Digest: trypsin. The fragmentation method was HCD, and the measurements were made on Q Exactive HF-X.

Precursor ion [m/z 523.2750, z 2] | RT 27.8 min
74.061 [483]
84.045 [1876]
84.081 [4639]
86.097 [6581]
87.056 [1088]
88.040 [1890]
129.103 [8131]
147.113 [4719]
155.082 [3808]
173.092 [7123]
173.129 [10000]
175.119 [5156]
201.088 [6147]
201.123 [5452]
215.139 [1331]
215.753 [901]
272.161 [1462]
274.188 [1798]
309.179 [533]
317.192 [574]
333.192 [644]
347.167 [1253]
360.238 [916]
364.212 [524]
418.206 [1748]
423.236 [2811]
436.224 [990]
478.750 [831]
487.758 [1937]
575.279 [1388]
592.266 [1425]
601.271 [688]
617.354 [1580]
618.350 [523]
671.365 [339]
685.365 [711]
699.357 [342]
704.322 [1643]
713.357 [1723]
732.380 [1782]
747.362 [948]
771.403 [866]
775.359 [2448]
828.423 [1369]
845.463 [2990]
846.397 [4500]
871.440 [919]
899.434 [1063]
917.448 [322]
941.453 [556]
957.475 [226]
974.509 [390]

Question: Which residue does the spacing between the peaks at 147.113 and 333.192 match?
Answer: Subtraction gives 186.079, which matches the residue mass of tryptophan (W) (186.079).

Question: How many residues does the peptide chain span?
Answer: Peptide length = 8 residues.

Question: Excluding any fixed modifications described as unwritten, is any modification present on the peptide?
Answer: No, there is none to report.

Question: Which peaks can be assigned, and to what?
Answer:
- 147.113: y1 +K
- 333.192: y2 +W
- 617.354: y4 +RQ
- 309.179: y4++
- 732.380: y5 +D
- 845.463: y6 +L
- 423.236: y6++
- 974.509: y7 +E
- 487.758: y7++
- 201.088: b2 +AE
- 713.357: b6
- 899.434: b7 +W
- 129.103: y1-H2O
- 957.475: y7-NH3
- 478.750: y7-H2O++
- 173.092: a2
- 685.365: a6
- 871.440: a7
- 84.045: immonium E-H2O
- 84.081: immonium K-NH3
- 86.097: immonium L/I
- 88.040: immonium D

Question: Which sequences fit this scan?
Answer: AELDRQWK (near certain)